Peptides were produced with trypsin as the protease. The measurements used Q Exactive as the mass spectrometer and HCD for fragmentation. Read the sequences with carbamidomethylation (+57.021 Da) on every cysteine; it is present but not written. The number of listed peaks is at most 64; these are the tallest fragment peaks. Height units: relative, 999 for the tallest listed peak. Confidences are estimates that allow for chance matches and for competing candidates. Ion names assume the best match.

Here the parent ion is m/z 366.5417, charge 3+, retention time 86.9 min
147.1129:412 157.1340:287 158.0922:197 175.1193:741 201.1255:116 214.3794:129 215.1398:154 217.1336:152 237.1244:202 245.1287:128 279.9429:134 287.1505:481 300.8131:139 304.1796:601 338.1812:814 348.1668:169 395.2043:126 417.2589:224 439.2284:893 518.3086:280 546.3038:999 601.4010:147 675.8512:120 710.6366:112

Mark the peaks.
158.0922 is y1-NH3, 175.1193 is y1, 215.1398 is int LT, 287.1505 is b2-NH3, 304.1796 is b2, 338.1812 is y2, 417.2589 is b3, 439.2284 is y3, 518.3086 is a4, 546.3038 is b4

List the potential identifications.
FRLELTYR, probability 99%

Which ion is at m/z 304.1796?
mz=304.1796; ion=b2; description=the first 2 residues (FR), charge 1+

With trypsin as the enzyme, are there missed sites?
Missed cleavage count: 1; located after R2.

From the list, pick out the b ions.
b2, b3 and b4.

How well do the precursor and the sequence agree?
Using the theoretical m/z of 366.5416, one obtains an error of +0.3 ppm.